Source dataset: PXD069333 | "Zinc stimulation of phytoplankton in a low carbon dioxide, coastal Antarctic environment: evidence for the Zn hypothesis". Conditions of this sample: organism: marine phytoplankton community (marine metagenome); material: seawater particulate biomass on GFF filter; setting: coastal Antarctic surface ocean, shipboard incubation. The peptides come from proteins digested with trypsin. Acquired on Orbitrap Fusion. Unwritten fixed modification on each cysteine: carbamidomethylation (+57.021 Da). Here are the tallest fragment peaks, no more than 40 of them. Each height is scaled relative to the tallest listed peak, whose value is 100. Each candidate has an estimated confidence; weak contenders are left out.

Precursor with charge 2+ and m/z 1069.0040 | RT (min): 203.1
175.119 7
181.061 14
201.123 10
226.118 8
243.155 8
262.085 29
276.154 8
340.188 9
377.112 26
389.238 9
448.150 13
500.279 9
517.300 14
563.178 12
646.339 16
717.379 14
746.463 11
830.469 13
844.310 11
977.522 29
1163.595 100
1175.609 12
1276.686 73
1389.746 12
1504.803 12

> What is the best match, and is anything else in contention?
* NM[Oxidation]DADANLIGEFIAEQLEK | very strong

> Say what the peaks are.
262.085 -> b2, 276.154 -> y2, 377.112 -> b3, 389.238 -> y3, 448.150 -> b4, 500.279 -> y4-NH3, 517.300 -> y4, 563.178 -> b5, 646.339 -> y5, 717.379 -> y6, 830.469 -> y7, 844.310 -> b8-NH3, 977.522 -> y8, 1163.595 -> y10, 1276.686 -> y11, 1389.746 -> y12

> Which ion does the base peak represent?
m/z 1163.595 is due to y10, that is, the last 10 residues (GEFIAEQLEK), charge 1+.

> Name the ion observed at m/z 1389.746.
Identity of m/z 1389.746: y12 - the last 12 residues (LIGEFIAEQLEK), charge 1+.

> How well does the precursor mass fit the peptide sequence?
Taking 1069.0095 as the calculated m/z, the error equals -5.2 ppm.

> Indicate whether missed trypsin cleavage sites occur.
There are none.